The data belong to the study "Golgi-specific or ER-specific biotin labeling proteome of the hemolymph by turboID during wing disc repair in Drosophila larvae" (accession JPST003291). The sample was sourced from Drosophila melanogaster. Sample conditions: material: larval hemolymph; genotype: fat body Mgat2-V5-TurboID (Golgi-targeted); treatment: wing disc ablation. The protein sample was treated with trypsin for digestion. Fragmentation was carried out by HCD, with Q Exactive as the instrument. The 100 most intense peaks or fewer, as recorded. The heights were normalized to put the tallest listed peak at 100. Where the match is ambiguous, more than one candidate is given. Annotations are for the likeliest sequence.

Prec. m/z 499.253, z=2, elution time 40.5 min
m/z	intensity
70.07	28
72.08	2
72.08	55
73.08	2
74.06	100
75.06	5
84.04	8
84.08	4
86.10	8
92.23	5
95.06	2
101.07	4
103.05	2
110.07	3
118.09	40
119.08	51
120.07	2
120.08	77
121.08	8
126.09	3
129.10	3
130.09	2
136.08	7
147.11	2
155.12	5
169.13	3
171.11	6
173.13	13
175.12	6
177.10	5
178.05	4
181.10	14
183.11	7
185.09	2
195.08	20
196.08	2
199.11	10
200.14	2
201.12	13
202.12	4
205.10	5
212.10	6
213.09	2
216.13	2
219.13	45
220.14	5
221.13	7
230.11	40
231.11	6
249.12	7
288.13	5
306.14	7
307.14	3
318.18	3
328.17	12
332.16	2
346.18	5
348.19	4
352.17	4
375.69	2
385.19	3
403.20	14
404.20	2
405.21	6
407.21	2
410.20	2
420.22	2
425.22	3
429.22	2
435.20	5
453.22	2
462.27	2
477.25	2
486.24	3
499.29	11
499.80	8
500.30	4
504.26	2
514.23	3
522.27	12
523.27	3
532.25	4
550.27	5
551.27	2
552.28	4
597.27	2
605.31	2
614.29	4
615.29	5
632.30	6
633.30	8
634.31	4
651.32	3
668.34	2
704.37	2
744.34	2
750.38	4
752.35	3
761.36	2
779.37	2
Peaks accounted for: 70.07 -> imm P | 72.08 -> imm V | 73.08 -> imm V isotope | 74.06 -> a1 | 75.06 -> a1 isotope | 84.04 -> imm Q-NH3 | 101.07 -> imm Q | 118.09 -> y1 | 120.08 -> imm F | 121.08 -> imm F isotope | 171.11 -> int(PT-CO) | 177.10 -> int(FG-CO) | 181.10 -> int(PT-H2O) | 199.11 -> int(PT) | 201.12 -> y2-H2O | 202.12 -> a2 | 205.10 -> int(FG) | 212.10 -> b2-H2O | 213.09 -> b2-NH3 | 219.13 -> y2 | 220.14 -> y2 isotope | 221.13 -> int(TF-CO) | 230.11 -> b2 | 231.11 -> int(TF-H2O) | 249.12 -> int(TF) | 288.13 -> int(TFG-H2O) | 306.14 -> int(TFG) | 307.14 -> int(TFG) isotope | 328.17 -> int(PTF-H2O) | 346.18 -> int(PTF) | 348.19 -> y3-H2O | 352.17 -> int(FGF) | 403.20 -> int(PTFG) | 404.20 -> int(PTFG) isotope | 405.21 -> y4-H2O | 410.20 -> b4-H2O | 453.22 -> int(TFGF) | 550.27 -> int(PTFGF) | 551.27 -> int(PTFGF) isotope | 552.28 -> y5-H2O | 614.29 -> b6-H2O | 632.30 -> b6 | 651.32 -> int(PTFGFT) | 750.38 -> y7-H2O | 761.36 -> b7-H2O | 779.37 -> b7
Proposed peptide: TQPTFGFTV
How sure: 95%
Elemental formula: C47H68N10O14 | Bonds covered: 4 of 8 | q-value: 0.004 | From protein: Avidin (AVD, P02701) | Position in protein: 84-92 | Organism: Gallus gallus | Observed mass: 996.491 Da